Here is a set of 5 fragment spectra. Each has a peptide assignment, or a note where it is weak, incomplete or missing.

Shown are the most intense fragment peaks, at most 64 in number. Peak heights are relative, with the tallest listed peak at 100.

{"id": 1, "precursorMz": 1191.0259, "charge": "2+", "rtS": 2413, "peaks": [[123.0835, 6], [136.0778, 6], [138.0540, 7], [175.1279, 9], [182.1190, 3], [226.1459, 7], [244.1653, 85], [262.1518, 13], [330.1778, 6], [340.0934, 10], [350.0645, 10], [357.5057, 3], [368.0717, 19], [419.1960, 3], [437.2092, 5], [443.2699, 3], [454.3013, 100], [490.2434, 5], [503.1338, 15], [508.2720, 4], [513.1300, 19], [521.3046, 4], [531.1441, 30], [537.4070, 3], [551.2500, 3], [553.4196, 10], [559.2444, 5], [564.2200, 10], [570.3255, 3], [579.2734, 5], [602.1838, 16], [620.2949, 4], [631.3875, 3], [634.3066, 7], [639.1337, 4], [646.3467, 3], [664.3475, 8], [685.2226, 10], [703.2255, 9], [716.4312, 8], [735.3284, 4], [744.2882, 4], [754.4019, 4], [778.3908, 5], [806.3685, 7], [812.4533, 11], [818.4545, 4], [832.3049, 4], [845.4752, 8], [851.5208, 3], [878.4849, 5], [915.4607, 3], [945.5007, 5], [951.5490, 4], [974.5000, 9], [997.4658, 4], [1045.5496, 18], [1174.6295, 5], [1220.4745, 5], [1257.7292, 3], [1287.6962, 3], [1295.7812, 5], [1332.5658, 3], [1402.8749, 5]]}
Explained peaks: 244.1653 = y2 +PK, 454.3013 = y4 +PL, 716.4312 = y6 +YV, 845.4752 = y7 +E, 974.5000 = y8 +E, 1045.5496 = y9 +A, 1287.6962 = y11 +LE, 368.0717 = b3 +C[Trioxidation]DT, 531.1441 = b4 +Y, 602.1838 = b5 +A, 703.2255 = b6 +T, 350.0645 = b3-H2O, 513.1300 = b4-H2O, 685.2226 = b6-H2O, 136.0778 = immonium Y
Candidate peptides:
* C[Trioxidation]DTYATEFDLEAEEYVPLPK (confidence 0.85)

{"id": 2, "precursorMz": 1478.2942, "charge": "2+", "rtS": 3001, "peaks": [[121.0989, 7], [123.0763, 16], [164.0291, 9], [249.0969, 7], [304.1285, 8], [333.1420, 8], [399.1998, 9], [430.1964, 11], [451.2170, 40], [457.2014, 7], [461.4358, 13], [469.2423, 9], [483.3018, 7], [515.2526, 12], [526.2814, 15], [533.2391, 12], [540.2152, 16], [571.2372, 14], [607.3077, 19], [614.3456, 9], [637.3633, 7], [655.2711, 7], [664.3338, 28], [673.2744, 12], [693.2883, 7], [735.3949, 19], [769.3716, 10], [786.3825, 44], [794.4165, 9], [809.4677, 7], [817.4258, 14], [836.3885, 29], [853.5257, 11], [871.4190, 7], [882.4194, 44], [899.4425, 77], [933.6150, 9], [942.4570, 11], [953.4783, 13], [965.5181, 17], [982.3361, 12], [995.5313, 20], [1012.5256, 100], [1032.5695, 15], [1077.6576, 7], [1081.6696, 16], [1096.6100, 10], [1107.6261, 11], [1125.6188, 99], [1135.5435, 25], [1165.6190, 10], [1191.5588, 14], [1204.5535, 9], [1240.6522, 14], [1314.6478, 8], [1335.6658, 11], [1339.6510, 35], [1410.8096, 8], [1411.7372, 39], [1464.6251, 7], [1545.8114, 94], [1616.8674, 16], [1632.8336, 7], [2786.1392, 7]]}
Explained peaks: 451.2170 = y4, 607.3077 = y6 +GV, 664.3338 = y7 +G, 1335.6658 = y14, 1545.8114 = y16 +PL, 1616.8674 = y17 +A, 430.1964 = b4, 673.2744 = b6 +QD, 899.4425 = b8 +LL, 1012.5256 = b9 +L, 1125.6188 = b10 +L, 1240.6522 = b11 +D, 655.2711 = b6-H2O, 882.4194 = b8-NH3, 1107.6261 = b10-H2O, 304.1285 = int GVM[Oxidation], 457.2014 = int NVQD
Candidate peptides:
* SENVQDLLLLDVAPLSLGLETAGGVM[Oxidation]TAL (confidence 0.90)

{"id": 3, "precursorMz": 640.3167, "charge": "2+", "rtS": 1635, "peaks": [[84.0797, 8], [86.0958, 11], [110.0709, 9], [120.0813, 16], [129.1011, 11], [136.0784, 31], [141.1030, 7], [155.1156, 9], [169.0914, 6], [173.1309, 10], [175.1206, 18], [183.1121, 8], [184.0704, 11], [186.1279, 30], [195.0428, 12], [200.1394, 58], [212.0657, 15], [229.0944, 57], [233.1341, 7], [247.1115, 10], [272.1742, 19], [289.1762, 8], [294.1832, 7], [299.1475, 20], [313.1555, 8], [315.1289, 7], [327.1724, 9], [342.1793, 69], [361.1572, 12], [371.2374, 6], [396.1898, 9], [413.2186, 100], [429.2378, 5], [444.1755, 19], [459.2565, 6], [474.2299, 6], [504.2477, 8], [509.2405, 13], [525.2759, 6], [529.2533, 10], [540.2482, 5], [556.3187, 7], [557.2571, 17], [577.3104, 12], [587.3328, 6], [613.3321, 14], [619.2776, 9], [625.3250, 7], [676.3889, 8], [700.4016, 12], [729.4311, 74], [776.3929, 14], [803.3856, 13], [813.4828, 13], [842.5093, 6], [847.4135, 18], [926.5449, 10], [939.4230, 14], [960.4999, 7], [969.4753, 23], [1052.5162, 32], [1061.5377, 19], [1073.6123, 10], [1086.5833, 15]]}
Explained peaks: 459.2565 = y5, 613.3321 = y7 +GP, 776.3929 = y8 +Y, 939.4230 = y9 +M[Dioxidation], 1052.5162 = y10 +L, 504.2477 = b4, 129.1011 = y1-H2O, 803.3856 = b7-H2O, 200.1394 = a2, 84.0797 = immonium K-NH3, 86.0958 = immonium L/I, 136.0784 = immonium Y
Candidate peptides:
* NILM[Dioxidation]YGPPGTGK (confidence 0.75)

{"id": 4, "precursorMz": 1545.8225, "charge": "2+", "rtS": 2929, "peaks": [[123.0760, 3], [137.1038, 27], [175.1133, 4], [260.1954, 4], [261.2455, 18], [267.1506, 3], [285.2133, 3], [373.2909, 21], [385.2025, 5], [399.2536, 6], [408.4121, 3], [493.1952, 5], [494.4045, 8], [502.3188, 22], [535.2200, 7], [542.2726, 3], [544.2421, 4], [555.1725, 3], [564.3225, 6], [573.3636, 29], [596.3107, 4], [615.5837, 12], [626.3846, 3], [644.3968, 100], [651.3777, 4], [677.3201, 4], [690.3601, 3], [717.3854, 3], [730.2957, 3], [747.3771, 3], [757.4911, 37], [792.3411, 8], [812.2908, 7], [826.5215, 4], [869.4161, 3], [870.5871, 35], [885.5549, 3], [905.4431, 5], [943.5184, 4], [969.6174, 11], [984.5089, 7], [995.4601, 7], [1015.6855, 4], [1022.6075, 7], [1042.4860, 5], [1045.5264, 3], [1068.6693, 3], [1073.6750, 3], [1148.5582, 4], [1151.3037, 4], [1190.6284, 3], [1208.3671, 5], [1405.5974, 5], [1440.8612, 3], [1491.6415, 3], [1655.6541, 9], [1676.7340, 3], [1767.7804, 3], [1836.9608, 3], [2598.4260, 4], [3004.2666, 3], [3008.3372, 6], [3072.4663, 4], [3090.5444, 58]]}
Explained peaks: 260.1954 = y2 +LK, 502.3188 = y4 +EL, 573.3636 = y5 +A, 644.3968 = y6 +A, 757.4911 = y7 +I, 969.6174 = y9 +VI, 2598.4260 = y25, 493.1952 = b4, 677.3201 = b6 +LA, 792.3411 = b7 +D, 905.4431 = b8 +L, 626.3846 = y6-H2O
Candidate peptides:
* VLC[Trioxidation]ELADLQDKEVGDGTTSVVIIAAELLK (confidence 0.35)

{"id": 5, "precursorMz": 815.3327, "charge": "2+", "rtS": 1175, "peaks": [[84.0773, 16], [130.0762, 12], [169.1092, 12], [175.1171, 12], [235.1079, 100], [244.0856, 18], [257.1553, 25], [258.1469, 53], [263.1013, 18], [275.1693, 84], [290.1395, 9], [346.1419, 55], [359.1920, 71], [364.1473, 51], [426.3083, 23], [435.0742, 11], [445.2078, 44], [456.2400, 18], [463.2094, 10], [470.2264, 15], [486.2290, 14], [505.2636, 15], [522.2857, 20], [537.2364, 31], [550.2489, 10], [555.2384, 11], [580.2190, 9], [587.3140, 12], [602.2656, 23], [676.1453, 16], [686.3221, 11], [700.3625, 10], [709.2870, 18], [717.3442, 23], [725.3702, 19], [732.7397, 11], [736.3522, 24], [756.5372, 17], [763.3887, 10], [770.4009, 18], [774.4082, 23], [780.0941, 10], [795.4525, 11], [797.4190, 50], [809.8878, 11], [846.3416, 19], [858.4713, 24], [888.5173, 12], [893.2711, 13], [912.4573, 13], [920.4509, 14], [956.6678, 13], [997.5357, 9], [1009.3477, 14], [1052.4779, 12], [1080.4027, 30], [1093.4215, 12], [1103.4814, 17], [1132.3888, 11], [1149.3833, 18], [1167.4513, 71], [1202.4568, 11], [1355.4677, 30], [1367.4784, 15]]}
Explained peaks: 275.1693 = y2 +QK, 537.2364 = y4 +M[Oxidation]D, 709.2870 = y6 +GD, 846.3416 = y7 +H, 1080.4027 = y9 +AM[Dioxidation], 1167.4513 = y10 +S, 263.1013 = b2 +DF, 364.1473 = b3 +T, 550.2489 = b5 +VS, 1093.4215 = b10, 1355.4677 = b12 +M[Oxidation]D, 258.1469 = y2-NH3, 346.1419 = b3-H2O, 445.2078 = b4-H2O, 235.1079 = a2, 359.1920 = int TVSA
Candidate peptides:
* DFTVSAM[Dioxidation]HGDM[Oxidation]DQK (confidence 0.90)

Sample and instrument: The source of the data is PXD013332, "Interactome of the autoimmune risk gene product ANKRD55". Species sampled: Homo sapiens. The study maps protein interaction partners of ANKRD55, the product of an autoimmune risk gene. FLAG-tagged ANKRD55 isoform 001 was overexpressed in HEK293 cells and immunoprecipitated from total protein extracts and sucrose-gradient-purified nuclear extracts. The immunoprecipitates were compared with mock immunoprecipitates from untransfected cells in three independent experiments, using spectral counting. Digestion was done with trypsin. The spectra were recorded with CID fragmentation.